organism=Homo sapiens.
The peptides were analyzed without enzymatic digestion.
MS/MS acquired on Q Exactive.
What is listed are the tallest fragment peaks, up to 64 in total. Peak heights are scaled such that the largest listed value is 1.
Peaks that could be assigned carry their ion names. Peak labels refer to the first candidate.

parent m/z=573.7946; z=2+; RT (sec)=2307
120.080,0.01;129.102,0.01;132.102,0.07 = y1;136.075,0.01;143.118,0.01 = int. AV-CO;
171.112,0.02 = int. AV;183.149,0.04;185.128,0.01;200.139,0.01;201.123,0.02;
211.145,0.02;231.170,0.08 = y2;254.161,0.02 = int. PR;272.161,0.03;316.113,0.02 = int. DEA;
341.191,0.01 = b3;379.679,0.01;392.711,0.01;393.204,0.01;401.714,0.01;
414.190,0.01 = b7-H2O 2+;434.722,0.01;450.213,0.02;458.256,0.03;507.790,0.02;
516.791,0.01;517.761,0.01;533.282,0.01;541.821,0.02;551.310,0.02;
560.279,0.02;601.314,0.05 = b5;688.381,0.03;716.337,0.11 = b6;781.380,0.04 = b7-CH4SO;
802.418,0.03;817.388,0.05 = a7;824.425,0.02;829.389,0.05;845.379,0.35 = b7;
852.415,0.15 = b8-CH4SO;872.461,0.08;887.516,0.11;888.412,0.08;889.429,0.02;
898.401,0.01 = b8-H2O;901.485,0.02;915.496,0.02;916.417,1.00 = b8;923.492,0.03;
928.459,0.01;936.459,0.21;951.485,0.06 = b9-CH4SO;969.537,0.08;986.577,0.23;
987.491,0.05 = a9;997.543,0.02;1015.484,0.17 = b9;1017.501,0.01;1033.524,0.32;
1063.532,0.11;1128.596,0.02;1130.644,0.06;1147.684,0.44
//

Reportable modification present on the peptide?
Affirmative: oxidation on M5.

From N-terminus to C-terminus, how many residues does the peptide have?
It contains 10 residues.

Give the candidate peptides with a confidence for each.
SPRLM(+15.99)DEAVL
Probability correct: 99%
Also possible: nothing close

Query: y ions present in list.
y1 and y2.

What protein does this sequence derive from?
Stalled ribosome sensor GCN1 (GCN1, Q92616), residues 311 to 320.

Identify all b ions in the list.
b3, b5, b6, b7, b8 and b9.

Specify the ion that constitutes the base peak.
mz=916.417; ion=b8; description=the first 8 residues (SPRLMDEA), charge 1+